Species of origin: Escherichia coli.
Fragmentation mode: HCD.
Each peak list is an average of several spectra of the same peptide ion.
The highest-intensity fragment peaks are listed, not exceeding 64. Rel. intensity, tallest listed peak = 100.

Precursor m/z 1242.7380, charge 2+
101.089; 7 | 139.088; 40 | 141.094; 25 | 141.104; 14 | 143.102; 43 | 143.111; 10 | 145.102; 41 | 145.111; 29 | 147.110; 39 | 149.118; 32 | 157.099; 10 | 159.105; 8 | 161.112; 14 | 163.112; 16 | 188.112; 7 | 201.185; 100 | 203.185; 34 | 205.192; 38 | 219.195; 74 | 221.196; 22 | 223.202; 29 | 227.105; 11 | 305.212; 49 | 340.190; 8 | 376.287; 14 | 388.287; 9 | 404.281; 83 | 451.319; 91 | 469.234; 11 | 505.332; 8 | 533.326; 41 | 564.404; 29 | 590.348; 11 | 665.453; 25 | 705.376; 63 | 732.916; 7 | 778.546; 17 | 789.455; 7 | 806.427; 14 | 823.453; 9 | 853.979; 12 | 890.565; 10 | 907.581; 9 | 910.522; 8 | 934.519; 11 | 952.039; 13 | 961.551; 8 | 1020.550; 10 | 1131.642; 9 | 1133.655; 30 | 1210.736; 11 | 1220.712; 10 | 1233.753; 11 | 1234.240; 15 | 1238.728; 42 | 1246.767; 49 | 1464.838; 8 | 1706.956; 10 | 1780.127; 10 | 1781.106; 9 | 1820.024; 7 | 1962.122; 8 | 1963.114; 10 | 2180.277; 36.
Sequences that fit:
#1 [+304.2054]-VEGDTK[+304.2054]PELELTLK[+304.2054], probability 99%
PTMs: an iTRAQ 8-plex tag on the N-terminus, an iTRAQ 8-plex tag on K6 and an iTRAQ 8-plex tag on K14
Molecular formula: C90[13C]21H190N25[15N]3O34
Species: Escherichia coli
Stretches of unproven order: P7-E8
Interpreted peaks: 227.105 [internal PE] | 305.212 [whole tag] | 340.190 [internal PEL] | 376.287 [a1] | 404.281 [b1] | 451.319 [y1] | 469.234 [internal PELE] | 505.332 [a2] | 533.326 [b2] | 564.404 [y2] | 590.348 [b3] | 665.453 [y3] | 705.376 [b4] | 732.916 [b8++] | 778.546 [y4] | 789.455 [b9++] | 806.427 [b5] | 853.979 [b10++] | 890.565 [y10++] | 907.581 [y5] | 910.522 [b11++] | 952.039 [b12-H2O++] | 1210.736 [a6] | 1220.712 [b6-H2O] | 1233.753 [p-H2O++] | 1234.240 [p-NH3++] | 1238.728 [b6] | 1246.767 [y8] | 1464.838 [b8] | 1706.956 [b10] | 1780.127 [y10] | 1781.106 [y10 13C] | 1820.024 [b11]